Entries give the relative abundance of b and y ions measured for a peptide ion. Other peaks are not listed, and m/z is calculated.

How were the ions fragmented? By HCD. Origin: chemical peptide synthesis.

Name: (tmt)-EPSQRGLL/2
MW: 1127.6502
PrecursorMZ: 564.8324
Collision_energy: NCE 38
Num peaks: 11
132.102 11 y1
245.186 4 y2
359.213 86 b1
414.232 27 b5^2+
442.743 8 b6^2+
456.266 6 b2
458.309 3 y4
499.285 11 b7^2+
543.298 22 b3
671.356 18 b4
770.452 100 y7

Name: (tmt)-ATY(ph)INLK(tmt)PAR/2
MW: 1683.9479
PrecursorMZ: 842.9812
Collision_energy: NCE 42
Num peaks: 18
175.119 86 y1
246.156 4 y2
301.207 78 b1
343.209 100 y3
402.255 49 b2
645.285 23 b3
671.880 19 b7^2+
700.467 30 y4
755.925 6 b9^2+
758.369 15 b4
813.551 15 y5
872.412 43 b5
927.594 22 y6
985.496 22 b6
1040.678 14 y7
1283.707 8 y8
1384.755 13 y9
1510.844 13 b9

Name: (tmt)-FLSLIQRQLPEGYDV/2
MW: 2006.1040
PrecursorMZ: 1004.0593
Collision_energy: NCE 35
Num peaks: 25
233.113 12 y2
377.239 100 b1
490.323 49 b2
544.345 28 b7^2+
577.355 38 b3
608.374 30 b8^2+
664.916 36 b9^2+
679.293 53 y6
690.439 57 b4
777.964 58 b11^2+
792.377 9 y7
803.523 43 b5
806.475 32 b12^2+
888.006 24 b13^2+
931.581 22 b6
945.520 90 b14^2+
1076.537 8 y9
1087.682 13 b7
1204.596 11 y10
1215.741 14 b8
1317.680 14 y11
1328.825 25 b9
1430.764 10 y12
1517.796 27 y13
1630.880 13 y14

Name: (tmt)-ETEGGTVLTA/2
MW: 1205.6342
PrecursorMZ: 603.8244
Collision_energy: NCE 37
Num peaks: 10
191.103 42 y2
304.187 2 y3
359.213 8 b1
460.260 7 b2
589.303 19 b3
646.325 8 b4
703.346 22 b5
804.394 100 b6
903.462 57 b7
1016.546 10 b8

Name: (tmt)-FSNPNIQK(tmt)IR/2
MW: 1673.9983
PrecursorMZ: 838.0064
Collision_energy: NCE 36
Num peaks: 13
175.119 80 y1
288.203 15 y2
377.239 48 b1
464.271 49 b2
549.353 23 y7^2+
578.314 76 b3
675.366 21 b4
694.409 20 b8^2+
886.604 18 y5
1097.699 100 y7
1211.742 32 y8
1298.774 72 y9
1500.894 37 b9

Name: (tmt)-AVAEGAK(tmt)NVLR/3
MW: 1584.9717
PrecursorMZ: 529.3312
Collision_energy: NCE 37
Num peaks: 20
175.119 68 y1
288.203 11 y2
301.207 25 b1
387.271 5 y3
400.276 14 b2
471.313 19 b3
493.819 35 y7^2+
501.314 8 y4
543.340 35 b7^2+
558.340 5 y8^2+
593.859 19 y9^2+
600.355 100 b4
643.393 30 y10^2+
649.895 41 b9^2+
657.377 14 b5
706.437 51 b10^2+
728.414 10 b6
986.631 8 y7
1115.673 5 y8
1186.711 10 y9

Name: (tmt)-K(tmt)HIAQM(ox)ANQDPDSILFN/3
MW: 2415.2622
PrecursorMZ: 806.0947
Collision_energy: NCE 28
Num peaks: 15
133.061 6 y1
280.129 17 y2
393.213 4 y3
518.837 1 b5^2+
587.428 1 b1
592.355 1 b6^2+
627.873 3 b7^2+
684.895 3 b8^2+
748.924 10 b9^2+
805.409 1 y7
806.438 100 b10^2+
912.477 6 b12^2+
955.993 12 b13^2+
1012.535 12 b14^2+
1069.077 10 b15^2+

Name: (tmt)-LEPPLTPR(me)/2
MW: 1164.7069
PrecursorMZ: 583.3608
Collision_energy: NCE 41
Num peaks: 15
189.135 28 y1
286.187 17 y2
299.190 2 y5^2+
343.254 53 b1
347.716 2 y6^2+
387.235 5 y3
472.297 100 b2
500.319 3 y4
569.350 35 b3
597.372 11 y5
666.402 2 b4
694.425 74 y6
779.486 14 b5
823.467 7 y7
880.534 5 b6